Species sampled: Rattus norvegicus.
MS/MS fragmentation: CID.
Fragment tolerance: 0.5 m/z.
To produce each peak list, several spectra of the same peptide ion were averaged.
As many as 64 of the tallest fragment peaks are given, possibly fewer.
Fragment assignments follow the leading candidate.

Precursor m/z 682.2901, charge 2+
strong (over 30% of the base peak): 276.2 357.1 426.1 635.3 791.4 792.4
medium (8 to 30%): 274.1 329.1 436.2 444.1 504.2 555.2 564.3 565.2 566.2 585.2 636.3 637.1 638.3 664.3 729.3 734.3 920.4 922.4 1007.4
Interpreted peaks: y2 276.2 | a3 329.1 | b3 357.1 | b4-18 426.1 | y3 436.2 | b4 444.1 | y9^2 504.2 | b5-18 555.2 | y4 564.3 | y5 635.3 | y5+i 636.3 | b7 729.3 | y6 734.3 | y7 791.4 | y7+i 792.4 | y8 920.4 | y9 1007.4
Candidate: C(pyrocam)NVSEGVAQC(cam)TR
Estimated probability: 0.99
Calculated mass: 1362.5656 Da
Organism: Rattus norvegicus